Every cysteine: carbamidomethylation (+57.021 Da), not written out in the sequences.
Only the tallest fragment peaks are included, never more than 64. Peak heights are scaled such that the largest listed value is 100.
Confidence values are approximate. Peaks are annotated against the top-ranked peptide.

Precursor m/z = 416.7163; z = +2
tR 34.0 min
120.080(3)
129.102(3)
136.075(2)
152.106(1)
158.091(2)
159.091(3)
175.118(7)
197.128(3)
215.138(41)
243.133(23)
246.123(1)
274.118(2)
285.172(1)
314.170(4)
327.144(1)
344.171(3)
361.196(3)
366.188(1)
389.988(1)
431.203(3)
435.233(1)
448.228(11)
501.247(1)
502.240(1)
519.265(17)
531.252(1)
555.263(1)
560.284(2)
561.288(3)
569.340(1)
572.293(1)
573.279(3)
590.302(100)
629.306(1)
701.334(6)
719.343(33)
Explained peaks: 175.118 (y1); 361.196 (y2); 448.228 (y3); 519.265 (y4); 590.302 (y5); 719.343 (y6); 243.133 (b2); 314.170 (b3); 158.091 (y1-NH3); 344.171 (y2-NH3); 431.203 (y3-NH3); 502.240 (y4-NH3); 572.293 (y5-H2O); 573.279 (y5-NH3); 701.334 (y6-H2O); 215.138 (a2); 246.123 (int(SW-CO)); 274.118 (int(SW)); 159.091 (immonium W)
Possible peptides:
- LQ[Deamidated]AASWR	near certain, 99%
PTMs: deamidation on Q2; Calculated monoisotopic mass: 831.4239 Da; Matched intensity: 90%; Bond coverage: 6 of 6; Protein match: Starch-binding domain-containing protein 1 (STBD1, O95210); Species: Homo sapiens; Order not shown by the fragments: none

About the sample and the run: The sample is from Homo sapiens. The sample was digested using trypsin. The spectra were recorded with HCD fragmentation.